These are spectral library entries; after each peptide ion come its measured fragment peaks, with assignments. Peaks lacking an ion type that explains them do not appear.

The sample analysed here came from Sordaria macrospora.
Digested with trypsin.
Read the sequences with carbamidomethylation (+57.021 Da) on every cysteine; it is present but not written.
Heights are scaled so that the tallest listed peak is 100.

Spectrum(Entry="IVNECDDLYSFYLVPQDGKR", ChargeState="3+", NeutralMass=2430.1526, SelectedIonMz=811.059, peak_list=[
    (175.119,7,"y1"),
    (185.165,25,"a2"),
    (213.160,10,"b2"),
    (327.202,3,"b3"),
    (360.235,15,"y3"),
    (391.090,4,"int(CDD)"),
    (475.263,3,"y4"),
    (683.351,3,"y6-NH3"),
    (700.374,100,"y6"),
    (799.447,21,"y7"),
    (912.530,13,"y8"),
    (1075.592,16,"y9"),
    (1309.697,12,"y11")
])
P(correct): 99%

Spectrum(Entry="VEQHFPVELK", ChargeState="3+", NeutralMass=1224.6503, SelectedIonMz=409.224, peak_list=[
    (86.096,81,"immonium L/I"),
    (101.072,7,"immonium Q"),
    (102.055,22,"immonium E"),
    (110.072,50,"immonium H"),
    (120.081,73,"immonium F"),
    (129.103,43,"y1-H2O"),
    (130.087,27,"y1-NH3"),
    (147.113,51,"y1"),
    (169.133,14,"int(PV-CO)"),
    (197.129,15,"int(PV)"),
    (201.124,47,"a2"),
    (229.118,16,"b2"),
    (242.186,8,"y2-H2O"),
    (257.140,8,"int(HF-CO)"),
    (260.197,50,"y2"),
    (266.126,6,"int(QH)"),
    (285.134,15,"int(HF)"),
    (293.184,7,"y5++"),
    (321.157,8,"b5++"),
    (326.171,31,"int(PVE)"),
    (357.177,5,"b3"),
    (371.229,22,"y3-H2O"),
    (377.157,33,"int(EQH-H2O)"),
    (389.239,16,"y3"),
    (395.170,32,"int(EQH)"),
    (435.248,19,"y7++"),
    (439.254,18,"int(PVEL)"),
    (466.241,17,"a4"),
    (473.239,8,"int(FPVE)"),
    (488.308,11,"y4"),
    (494.237,13,"b4"),
    (542.236,16,"int(EQHF)"),
    (554.796,14,"y9-H2O++"),
    (567.353,6,"y5-H2O"),
    (585.362,100,"y5"),
    (732.430,40,"y6"),
    (869.485,17,"y7"),
    (979.540,23,"y8-H2O")
])
P(correct): 99%

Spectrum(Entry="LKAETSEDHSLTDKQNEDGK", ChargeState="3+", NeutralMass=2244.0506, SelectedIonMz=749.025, peak_list=[
    (204.134,43,"y2"),
    (225.158,8,"b2-NH3"),
    (242.186,52,"b2"),
    (313.220,6,"b3"),
    (319.161,13,"y3"),
    (448.201,8,"y4"),
    (562.245,11,"y5"),
    (690.303,7,"y6"),
    (818.393,33,"y7"),
    (902.401,15,"y16++"),
    (933.421,17,"y8"),
    (966.916,27,"y17++"),
    (1002.437,100,"y18++"),
    (1034.471,39,"y9"),
    (1234.588,22,"y11"),
    (1371.635,16,"y12")
])
P(correct): 99%

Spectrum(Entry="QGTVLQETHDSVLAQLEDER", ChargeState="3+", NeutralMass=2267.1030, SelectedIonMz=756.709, peak_list=[
    (157.133,5,"int(LA-CO)"),
    (168.077,6,"b2-H2O"),
    (175.119,17,"y1"),
    (185.129,5,"int(LA)"),
    (200.103,5,"int(AQ)"),
    (269.124,7,"b3-H2O"),
    (270.108,7,"b3-NH3"),
    (287.135,9,"b3"),
    (304.161,64,"y2"),
    (368.194,5,"b4-H2O"),
    (369.176,20,"b4-NH3"),
    (419.188,11,"y3"),
    (481.280,5,"b5-H2O"),
    (482.261,8,"b5-NH3"),
    (546.257,12,"b10-H2O++"),
    (548.230,23,"y4"),
    (589.773,16,"b11-H2O++"),
    (661.313,46,"y5"),
    (695.848,5,"b13-H2O++"),
    (706.340,6,"y12++"),
    (738.372,7,"b7-H2O"),
    (771.361,11,"y6-H2O"),
    (772.348,18,"y6-NH3"),
    (789.374,48,"y6"),
    (839.427,7,"b8-H2O"),
    (860.410,100,"y7"),
    (876.418,8,"y15-H2O++"),
    (876.907,8,"y15-NH3++"),
    (885.412,5,"y15++"),
    (941.959,14,"y16++"),
    (973.492,78,"y8"),
    (1042.008,5,"y18++"),
    (1072.559,14,"y9"),
    (1159.592,32,"y10"),
    (1179.535,20,"b11-NH3"),
    (1274.623,32,"y11"),
    (1277.602,14,"b12-H2O"),
    (1278.593,28,"b12-NH3"),
    (1391.672,6,"b13-NH3"),
    (1411.676,11,"y12"),
    (1512.712,7,"y13")
])
P(correct): 99%